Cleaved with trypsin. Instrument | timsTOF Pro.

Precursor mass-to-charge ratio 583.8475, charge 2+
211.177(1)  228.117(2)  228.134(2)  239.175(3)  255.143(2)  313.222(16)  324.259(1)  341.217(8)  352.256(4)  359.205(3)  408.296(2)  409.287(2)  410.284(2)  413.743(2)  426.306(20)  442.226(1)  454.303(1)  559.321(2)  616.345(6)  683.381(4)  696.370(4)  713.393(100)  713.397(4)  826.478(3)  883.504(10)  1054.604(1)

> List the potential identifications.
  LGLGIPGSISPR, 99%

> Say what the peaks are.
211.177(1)[?]  228.117(2)[?]  228.134(2)[internal GLG]  239.175(3)[?]  255.143(2)[y2-NH3]  313.222(16)[a4]  324.259(1)[?]  341.217(8)[b4]  352.256(4)[?]  359.205(3)[y3]  408.296(2)[?]  409.287(2)[?]  410.284(2)[?]  413.743(2)[y8²⁺]  426.306(20)[a5]  442.226(1)[?]  454.303(1)[b5]  559.321(2)[y5]  616.345(6)[y6]  683.381(4)[?]  696.370(4)[y7-NH3]  713.393(100)[y7]  713.397(4)[?]  826.478(3)[y8]  883.504(10)[y9]  1054.604(1)[?]